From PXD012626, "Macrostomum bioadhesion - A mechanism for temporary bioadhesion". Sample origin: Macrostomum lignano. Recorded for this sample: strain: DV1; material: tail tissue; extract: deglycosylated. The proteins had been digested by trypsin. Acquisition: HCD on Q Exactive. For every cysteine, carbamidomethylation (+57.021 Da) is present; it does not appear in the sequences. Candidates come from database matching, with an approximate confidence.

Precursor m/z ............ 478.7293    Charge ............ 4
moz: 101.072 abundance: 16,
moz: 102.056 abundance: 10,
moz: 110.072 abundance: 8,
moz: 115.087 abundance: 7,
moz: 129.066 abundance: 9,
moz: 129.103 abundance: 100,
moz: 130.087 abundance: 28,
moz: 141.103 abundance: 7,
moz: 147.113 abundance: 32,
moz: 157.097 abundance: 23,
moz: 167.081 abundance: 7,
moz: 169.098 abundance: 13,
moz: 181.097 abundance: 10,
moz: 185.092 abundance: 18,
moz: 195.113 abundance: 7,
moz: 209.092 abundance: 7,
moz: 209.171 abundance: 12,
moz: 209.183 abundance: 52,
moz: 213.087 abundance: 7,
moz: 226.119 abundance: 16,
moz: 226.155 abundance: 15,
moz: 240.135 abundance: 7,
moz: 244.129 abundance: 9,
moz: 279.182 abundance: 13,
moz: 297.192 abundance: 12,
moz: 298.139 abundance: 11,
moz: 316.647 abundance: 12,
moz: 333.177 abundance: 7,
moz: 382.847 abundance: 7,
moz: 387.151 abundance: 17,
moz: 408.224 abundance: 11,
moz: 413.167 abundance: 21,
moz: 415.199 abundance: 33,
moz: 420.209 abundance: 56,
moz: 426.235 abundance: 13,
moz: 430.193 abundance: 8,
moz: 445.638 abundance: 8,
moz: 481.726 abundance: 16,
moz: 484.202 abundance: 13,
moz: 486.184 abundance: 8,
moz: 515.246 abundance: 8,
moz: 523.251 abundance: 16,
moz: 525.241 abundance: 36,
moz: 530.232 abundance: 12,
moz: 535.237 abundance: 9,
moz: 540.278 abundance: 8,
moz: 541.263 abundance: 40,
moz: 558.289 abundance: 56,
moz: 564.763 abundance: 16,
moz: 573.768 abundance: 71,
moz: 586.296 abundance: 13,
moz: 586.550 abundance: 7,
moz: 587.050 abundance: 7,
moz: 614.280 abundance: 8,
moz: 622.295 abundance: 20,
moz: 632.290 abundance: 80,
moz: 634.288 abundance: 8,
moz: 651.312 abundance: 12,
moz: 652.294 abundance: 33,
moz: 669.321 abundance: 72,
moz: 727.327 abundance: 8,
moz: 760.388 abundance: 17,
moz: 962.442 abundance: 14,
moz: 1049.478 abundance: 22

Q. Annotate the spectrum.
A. y1 +K (147.11); y3 +GE (333.18); y4 +S (420.21); y5 +D (535.24); y6 +P (632.29); y6++ (316.65); y7 +K (760.39); y9 +SD (962.44); y9++ (481.73); y10 +S (1049.48); y10++ (525.24); y11++ +P (573.77); y11+++ (382.85); y12++ +P (622.30); y12+++ (415.20); b2 +KP (226.16); b3 +A (297.19); b4 +E (426.24); b5 +D (541.26); b6 +Q (669.32); y1-H2O (129.10); y1-NH3 (130.09); y6-H2O (614.28); y11-H2O++ (564.76); b3-H2O (279.18); b4-H2O (408.22); b5-H2O (523.25); b6-H2O (651.31); b6-NH3 (652.29); internal PA-CO (141.10); internal PS-CO (157.10); internal PS-H2O (167.08); internal PA (169.10); internal PS (185.09); internal PP (195.11); internal PD (213.09); internal QP (226.12); internal DK (244.13); internal PAE (298.14); internal PSSD (387.15); internal PAED (413.17); internal PPSSD (484.20); internal PDSGE (486.18); internal PSSDK (515.25); immonium Q (101.07); immonium E (102.06)

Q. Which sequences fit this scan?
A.
#1 KPAEDQPPSSDKPDSGEK (firm, 99%)

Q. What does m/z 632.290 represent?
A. Identity of m/z 632.290: y6 - the last 6 residues (PDSGEK), charge 1+.

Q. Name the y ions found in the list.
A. y1, y3, y4, y5, y6, y7, y9, y10, y11 and y12.